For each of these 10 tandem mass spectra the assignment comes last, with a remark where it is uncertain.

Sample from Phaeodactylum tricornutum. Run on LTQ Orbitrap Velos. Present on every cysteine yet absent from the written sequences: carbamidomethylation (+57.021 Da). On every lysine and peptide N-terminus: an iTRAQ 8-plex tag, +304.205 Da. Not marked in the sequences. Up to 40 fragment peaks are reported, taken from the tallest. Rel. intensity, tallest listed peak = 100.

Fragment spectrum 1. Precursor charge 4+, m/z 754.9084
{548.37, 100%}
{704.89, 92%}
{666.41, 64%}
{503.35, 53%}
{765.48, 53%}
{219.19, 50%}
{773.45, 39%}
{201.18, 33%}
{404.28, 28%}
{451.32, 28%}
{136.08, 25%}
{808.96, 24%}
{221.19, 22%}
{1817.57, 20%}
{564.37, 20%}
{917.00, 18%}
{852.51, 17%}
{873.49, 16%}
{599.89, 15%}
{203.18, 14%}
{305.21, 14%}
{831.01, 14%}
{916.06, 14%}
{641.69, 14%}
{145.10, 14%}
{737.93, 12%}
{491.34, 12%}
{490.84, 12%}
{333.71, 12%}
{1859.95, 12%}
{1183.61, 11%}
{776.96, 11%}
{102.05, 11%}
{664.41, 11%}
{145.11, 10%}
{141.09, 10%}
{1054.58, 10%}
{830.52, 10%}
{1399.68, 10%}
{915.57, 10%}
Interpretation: VVYVSSDESEAAM[Oxidation]EAFKPK picked at isotope +1
P(correct): 0.99
Other candidates: -
Assigned peaks:
m/z 451.32: y1
m/z 548.37: y2
m/z 490.84: y3++
m/z 564.37: y4++
m/z 599.89: y5++
m/z 664.41: y6++
m/z 737.93: y7++
m/z 773.45: y8++
m/z 808.96: y9++
m/z 873.49: y10++
m/z 917.00: y11++
m/z 404.28: b1
m/z 503.35: b2
m/z 666.41: b3
m/z 765.48: b4
m/z 852.51: b5
m/z 1054.58: b7
m/z 1183.61: b8
m/z 1399.68: b10
m/z 776.96: y9-CH4SO++
m/z 102.05: imm. E
m/z 136.08: imm. Y
m/z 305.21: whole tag
m/z 491.34: y3++ iso1

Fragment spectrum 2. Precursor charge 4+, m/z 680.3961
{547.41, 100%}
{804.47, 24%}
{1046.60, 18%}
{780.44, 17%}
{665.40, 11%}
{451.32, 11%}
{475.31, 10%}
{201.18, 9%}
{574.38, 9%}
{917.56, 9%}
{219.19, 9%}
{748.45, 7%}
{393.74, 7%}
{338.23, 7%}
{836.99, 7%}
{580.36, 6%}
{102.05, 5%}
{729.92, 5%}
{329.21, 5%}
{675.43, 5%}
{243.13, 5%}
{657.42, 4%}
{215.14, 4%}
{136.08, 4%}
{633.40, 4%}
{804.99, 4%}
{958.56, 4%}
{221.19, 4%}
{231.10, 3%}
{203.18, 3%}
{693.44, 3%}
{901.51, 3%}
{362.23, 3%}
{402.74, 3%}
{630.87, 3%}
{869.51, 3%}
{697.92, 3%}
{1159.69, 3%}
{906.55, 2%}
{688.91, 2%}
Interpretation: GIVTELEITEGM[Oxidation]KLEK
P(correct): 0.99
Other candidates: -
Assigned peaks:
m/z 451.32: y1
m/z 580.36: y2
m/z 693.44: y3
m/z 665.40: y6++
m/z 729.92: y7++
m/z 780.44: y8++
m/z 836.99: y9++
m/z 901.51: y10++
m/z 362.23: b1
m/z 475.31: b2
m/z 574.38: b3
m/z 675.43: b4
m/z 804.47: b5
m/z 917.56: b6
m/z 1046.60: b7
m/z 1159.69: b8
m/z 633.40: y6-CH4SO++
m/z 697.92: y7-CH4SO++
m/z 748.45: y8-CH4SO++
m/z 804.99: y9-CH4SO++
m/z 869.51: y10-CH4SO++
m/z 657.42: b4-H2O
m/z 215.14: int(IT)
m/z 231.10: int(TE)
m/z 243.13: int(EL)
m/z 102.05: imm. E

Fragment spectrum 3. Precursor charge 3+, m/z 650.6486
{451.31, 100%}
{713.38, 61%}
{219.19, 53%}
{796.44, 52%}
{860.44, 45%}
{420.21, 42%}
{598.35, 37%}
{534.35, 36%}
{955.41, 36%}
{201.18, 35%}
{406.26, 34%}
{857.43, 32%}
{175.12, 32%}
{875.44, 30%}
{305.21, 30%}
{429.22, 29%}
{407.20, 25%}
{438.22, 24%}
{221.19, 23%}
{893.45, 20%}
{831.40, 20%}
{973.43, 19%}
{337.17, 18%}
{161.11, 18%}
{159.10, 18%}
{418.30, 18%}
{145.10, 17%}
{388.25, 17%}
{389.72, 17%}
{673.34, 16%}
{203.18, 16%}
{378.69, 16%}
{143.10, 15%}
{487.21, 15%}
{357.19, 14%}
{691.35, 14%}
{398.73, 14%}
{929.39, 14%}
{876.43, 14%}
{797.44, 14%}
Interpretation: not identified

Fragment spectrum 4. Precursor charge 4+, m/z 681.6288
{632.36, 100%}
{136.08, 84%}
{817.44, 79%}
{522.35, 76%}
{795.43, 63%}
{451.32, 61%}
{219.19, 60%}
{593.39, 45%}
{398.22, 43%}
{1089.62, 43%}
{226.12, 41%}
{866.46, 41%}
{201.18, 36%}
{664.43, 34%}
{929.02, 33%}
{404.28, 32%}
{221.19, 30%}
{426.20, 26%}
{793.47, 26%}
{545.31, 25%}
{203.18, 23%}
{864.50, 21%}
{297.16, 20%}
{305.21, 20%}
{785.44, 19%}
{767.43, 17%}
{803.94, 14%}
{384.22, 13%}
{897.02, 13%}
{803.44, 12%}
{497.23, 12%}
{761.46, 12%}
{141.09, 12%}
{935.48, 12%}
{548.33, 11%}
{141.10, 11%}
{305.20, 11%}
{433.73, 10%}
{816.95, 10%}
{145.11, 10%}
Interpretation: VGGNYASTM[Oxidation]KPQAEAAAK picked at isotope +1
P(correct): 0.99
Other candidates: -
Assigned peaks:
m/z 451.32: y1
m/z 522.35: y2
m/z 593.39: y3
m/z 664.43: y4
m/z 793.47: y5
m/z 864.50: y6
m/z 1089.62: y8
m/z 545.31: y8++
m/z 761.46: y9++
m/z 929.02: y12++
m/z 404.28: b1
m/z 632.36: b4
m/z 795.43: b5
m/z 866.46: b6
m/z 817.44: b10++
m/z 897.02: y12-CH4SO++
m/z 935.48: b7-H2O
m/z 767.43: a5
m/z 226.12: int(PQ)
m/z 297.16: int(PQA)
m/z 426.20: int(PQAE)
m/z 497.23: int(PQAEA)
m/z 136.08: imm. Y
m/z 305.21: whole tag

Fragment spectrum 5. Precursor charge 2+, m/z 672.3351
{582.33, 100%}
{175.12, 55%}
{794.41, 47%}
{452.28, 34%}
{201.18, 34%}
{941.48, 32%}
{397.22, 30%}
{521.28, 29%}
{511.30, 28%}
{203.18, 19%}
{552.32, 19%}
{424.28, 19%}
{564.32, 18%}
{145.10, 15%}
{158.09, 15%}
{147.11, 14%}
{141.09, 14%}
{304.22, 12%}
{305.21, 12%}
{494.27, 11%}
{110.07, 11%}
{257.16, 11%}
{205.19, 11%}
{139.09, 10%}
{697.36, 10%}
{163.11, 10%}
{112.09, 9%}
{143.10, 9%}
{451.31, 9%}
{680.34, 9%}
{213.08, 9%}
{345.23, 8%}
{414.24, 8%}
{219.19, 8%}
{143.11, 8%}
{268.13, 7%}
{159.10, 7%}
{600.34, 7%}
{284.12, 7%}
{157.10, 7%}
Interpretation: FPDAPS[Phospho]AVR
P(correct): 0.99
Other candidates: -
Assigned peaks:
m/z 175.12: y1
m/z 345.23: y3
m/z 452.28: b1
m/z 158.09: y1-NH3
m/z 257.16: y2-NH3
m/z 414.24: y4-H3PO4
m/z 511.30: y5-H3PO4
m/z 582.33: y6-H3PO4
m/z 697.36: y7-H3PO4
m/z 794.41: y8-H3PO4
m/z 424.28: a1
m/z 213.08: int(PD)
m/z 284.12: int(PDA)
m/z 112.09: imm. R-NH3

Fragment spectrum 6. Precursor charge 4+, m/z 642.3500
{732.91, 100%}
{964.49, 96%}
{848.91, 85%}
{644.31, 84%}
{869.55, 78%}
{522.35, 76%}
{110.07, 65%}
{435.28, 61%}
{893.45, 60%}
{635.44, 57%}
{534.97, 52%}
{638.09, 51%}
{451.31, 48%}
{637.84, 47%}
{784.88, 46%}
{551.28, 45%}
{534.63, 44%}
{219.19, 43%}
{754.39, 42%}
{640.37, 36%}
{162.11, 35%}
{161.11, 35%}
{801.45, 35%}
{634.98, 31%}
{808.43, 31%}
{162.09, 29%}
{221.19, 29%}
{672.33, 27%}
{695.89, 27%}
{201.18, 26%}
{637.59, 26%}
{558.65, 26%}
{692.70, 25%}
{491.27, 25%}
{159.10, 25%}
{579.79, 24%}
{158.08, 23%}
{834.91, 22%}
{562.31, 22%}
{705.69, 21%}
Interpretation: ADATTEAHGQGPQQPHLAK picked at isotope +1
P(correct): 0.99
Other candidates: -
Assigned peaks:
m/z 451.31: y1
m/z 522.35: y2
m/z 635.44: y3
m/z 869.55: y5
m/z 435.28: y5++
m/z 640.37: y9++
m/z 732.91: y11++
m/z 801.45: y12++
m/z 534.63: y12+++
m/z 491.27: b2
m/z 562.31: b3
m/z 893.45: b6
m/z 964.49: b7
m/z 551.28: b8++
m/z 579.79: b9++
m/z 672.33: b11++
m/z 784.88: b13++
m/z 848.91: b14++
m/z 644.31: b16+++
m/z 705.69: b18+++
m/z 695.89: y10-NH3++
m/z 637.59: precursor-H2O++++
m/z 637.84: precursor-NH3++++
m/z 110.07: imm. H
m/z 534.97: y12+++ iso1
m/z 638.09: precursor-NH3++++ iso1

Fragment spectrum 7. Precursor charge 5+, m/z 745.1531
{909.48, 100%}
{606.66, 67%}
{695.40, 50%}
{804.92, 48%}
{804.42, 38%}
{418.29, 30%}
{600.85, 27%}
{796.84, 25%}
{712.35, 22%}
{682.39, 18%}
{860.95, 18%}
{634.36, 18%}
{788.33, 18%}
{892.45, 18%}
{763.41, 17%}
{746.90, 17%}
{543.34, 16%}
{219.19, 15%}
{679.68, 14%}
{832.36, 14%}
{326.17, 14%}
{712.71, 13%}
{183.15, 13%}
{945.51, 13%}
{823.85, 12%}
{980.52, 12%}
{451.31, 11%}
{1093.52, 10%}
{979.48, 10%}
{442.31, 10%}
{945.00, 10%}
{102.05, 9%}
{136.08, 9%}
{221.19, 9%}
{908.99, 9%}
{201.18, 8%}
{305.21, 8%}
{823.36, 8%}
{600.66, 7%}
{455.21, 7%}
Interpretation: LSEEESNES[Phospho]EDGAAAPLDEYDSDKK picked at isotope +1
P(correct): 0.95
Other candidates: -
Assigned peaks:
m/z 451.31: y1
m/z 442.31: y2++
m/z 543.34: y4++
m/z 600.85: y5++
m/z 682.39: y6++
m/z 746.90: y7++
m/z 804.42: y8++
m/z 860.95: y9++
m/z 909.48: y10++
m/z 606.66: y10+++
m/z 945.00: y11++
m/z 980.52: y12++
m/z 418.29: b1
m/z 634.36: b3
m/z 763.41: b4
m/z 892.45: b5
m/z 979.48: b6
m/z 1093.52: b7
m/z 326.17: int(PLD)
m/z 455.21: int(PLDE)
m/z 102.05: imm. E
m/z 136.08: imm. Y
m/z 305.21: whole tag
m/z 804.92: y8++ iso1
m/z 945.51: y11++ iso1

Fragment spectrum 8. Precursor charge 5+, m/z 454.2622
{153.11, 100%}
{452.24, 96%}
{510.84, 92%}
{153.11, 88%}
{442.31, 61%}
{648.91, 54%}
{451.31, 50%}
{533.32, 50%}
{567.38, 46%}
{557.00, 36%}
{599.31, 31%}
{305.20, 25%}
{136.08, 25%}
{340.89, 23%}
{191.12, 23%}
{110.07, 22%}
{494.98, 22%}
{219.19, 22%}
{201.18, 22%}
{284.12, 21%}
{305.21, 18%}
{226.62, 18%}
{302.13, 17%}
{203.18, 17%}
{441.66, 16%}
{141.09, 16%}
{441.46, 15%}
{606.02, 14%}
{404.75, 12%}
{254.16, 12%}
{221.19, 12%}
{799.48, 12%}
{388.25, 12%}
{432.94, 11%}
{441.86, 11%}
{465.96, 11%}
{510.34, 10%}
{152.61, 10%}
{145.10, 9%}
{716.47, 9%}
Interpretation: M[Oxidation]FADSVYLHKK
P(correct): 0.99
Other candidates: -
Assigned peaks:
m/z 451.31: y1
m/z 442.31: y2++
m/z 510.84: y3++
m/z 340.89: y3+++
m/z 567.38: y4++
m/z 648.91: y5++
m/z 432.94: y5+++
m/z 465.96: y6+++
m/z 494.98: y7+++
m/z 799.48: y8++
m/z 533.32: y8+++
m/z 557.00: y9+++
m/z 606.02: y10+++
m/z 452.24: b1
m/z 599.31: b2
m/z 441.46: precursor-CH4SO^5
m/z 284.12: int(DSV-H2O)
m/z 302.13: int(DSV)
m/z 110.07: imm. H
m/z 136.08: imm. Y
m/z 305.21: whole tag
m/z 441.66: precursor-CH4SO^5 iso1
m/z 441.86: precursor-CH4SO^5 iso2

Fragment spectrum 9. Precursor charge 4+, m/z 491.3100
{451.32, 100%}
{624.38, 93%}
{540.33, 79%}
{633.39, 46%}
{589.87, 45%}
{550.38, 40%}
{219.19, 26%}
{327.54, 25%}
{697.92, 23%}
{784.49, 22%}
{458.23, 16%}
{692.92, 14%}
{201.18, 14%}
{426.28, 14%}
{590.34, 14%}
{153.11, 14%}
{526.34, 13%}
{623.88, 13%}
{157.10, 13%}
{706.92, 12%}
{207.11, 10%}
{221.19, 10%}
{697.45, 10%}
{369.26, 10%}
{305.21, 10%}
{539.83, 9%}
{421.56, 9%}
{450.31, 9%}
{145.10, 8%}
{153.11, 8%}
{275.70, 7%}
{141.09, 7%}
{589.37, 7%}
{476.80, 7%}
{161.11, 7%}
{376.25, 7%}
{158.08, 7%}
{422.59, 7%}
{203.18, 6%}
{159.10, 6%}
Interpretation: KNEVVSFVK
P(correct): 0.99
Other candidates: -
Assigned peaks:
m/z 451.32: y1
m/z 550.38: y2
m/z 275.70: y2++
m/z 697.45: y3
m/z 784.49: y4
m/z 369.26: b1++
m/z 426.28: b2++
m/z 540.33: b4++
m/z 589.87: b5++
m/z 633.39: b6++
m/z 706.92: b7++
m/z 624.38: b6-H2O++
m/z 697.92: b7-H2O++
m/z 305.21: whole tag

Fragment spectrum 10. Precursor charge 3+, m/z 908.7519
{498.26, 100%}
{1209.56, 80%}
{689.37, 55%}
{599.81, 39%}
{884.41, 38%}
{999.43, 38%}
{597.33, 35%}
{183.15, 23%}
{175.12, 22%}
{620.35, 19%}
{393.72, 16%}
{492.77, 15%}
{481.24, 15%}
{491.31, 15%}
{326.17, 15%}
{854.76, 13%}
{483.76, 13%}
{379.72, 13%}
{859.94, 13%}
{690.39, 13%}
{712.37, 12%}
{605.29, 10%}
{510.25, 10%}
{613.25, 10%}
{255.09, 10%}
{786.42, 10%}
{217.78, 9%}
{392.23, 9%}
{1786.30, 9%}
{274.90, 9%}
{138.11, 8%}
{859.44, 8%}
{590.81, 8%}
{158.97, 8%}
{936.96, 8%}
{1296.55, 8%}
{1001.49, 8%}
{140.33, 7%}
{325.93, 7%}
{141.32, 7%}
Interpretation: not identified